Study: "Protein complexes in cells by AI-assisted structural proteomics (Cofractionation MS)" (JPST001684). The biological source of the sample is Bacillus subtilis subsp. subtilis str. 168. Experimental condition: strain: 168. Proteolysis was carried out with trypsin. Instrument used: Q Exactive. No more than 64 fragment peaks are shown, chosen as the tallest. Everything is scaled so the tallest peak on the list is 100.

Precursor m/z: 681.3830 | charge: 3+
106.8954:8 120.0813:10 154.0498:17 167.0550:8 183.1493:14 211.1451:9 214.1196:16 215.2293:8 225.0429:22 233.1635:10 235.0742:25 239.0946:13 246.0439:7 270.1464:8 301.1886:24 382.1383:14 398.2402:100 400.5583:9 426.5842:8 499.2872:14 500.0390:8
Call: SM[Oxidation]FIVSANPLALGLLTPPGK (0.90)
Mods: oxidation on M2
Error: -0.5 ppm
Intensity explained: 59%
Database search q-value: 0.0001
Protein's organism: Bacillus subtilis
Residues the ladder does not order: S1-M2, I4-L15, P18-K20
Peaks accounted for:
| m/z | ion |
|---|---|
| 398.2402 | y4 |
| 235.0742 | b2 |
| 301.1886 | y3 |
| 382.1383 | b3 |
| 183.1493 | int(PL-CO) |
| 499.2872 | y5 |
| 120.0813 | F immonium |
| 211.1451 | int(PL) |